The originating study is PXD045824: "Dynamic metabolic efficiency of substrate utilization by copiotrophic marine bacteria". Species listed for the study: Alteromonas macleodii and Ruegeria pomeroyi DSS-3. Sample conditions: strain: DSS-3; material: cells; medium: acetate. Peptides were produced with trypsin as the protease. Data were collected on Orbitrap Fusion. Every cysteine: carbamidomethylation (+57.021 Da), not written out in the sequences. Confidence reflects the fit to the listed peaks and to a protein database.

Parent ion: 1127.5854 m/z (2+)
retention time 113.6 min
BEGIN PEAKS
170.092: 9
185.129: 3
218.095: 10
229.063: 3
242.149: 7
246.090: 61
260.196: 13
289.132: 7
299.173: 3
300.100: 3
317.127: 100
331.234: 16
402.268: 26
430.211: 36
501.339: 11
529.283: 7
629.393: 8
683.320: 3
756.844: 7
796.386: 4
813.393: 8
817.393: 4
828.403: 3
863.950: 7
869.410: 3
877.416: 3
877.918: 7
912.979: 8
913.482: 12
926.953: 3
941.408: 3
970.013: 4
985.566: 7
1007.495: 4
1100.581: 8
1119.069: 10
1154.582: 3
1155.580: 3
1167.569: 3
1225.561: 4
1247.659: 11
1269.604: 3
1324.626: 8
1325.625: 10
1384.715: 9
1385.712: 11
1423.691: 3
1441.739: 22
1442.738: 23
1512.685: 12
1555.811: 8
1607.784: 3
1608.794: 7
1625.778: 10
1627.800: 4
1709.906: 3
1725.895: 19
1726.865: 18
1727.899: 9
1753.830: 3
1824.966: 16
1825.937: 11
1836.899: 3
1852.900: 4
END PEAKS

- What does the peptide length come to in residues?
  The peptide is 21 residues long.

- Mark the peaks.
  260.196 [y2 +LK] | 331.234 [y3 +A] | 402.268 [y4 +A] | 501.339 [y5 +V] | 629.393 [y6 +Q] | 985.566 [y9 +NEI] | 1100.581 [y10 +D] | 1247.659 [y11 +F] | 1384.715 [y12 +H] | 1441.739 [y13 +G] | 1725.895 [y16 +GNI] | 1824.966 [y17 +V] | 912.979 [y17++] | 246.090 [b2 +NM] | 317.127 [b3 +A] | 430.211 [b4 +I] | 529.283 [b5 +V] | 1007.495 [b10] | 1154.582 [b11 +F] | 1269.604 [b12 +D] | 1512.685 [b14 +NE] | 756.844 [b14++] | 1625.778 [b15 +I] | 813.393 [b15++] | 1753.830 [b16 +Q] | 877.416 [b16++] | 1852.900 [b17 +V] | 926.953 [b17++] | 229.063 [b2-NH3] | 300.100 [b3-NH3] | 683.320 [b7-NH3] | 218.095 [a2] | 289.132 [a3] | 1119.069 [parent-NH3++] | 185.129 [AI internal] | 242.149 [IQ internal] | 299.173 [QVA internal] | 913.482 [y17++ isotope] | 1155.580 [b11 isotope] | 1385.712 [y12 isotope] | 1442.738 [y13 isotope]

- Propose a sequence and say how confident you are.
  NMAIVGNIGHFDNEIQVAALK (99%)

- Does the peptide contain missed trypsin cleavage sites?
  No, none.

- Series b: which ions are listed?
  b2, b3, b4, b5, b10, b11, b12, b14, b15, b16 and b17.

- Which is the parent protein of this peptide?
  Adenosylhomocysteinase (ahcY, Q5LLR0, Ruegeria pomeroyi), residues 324 to 344.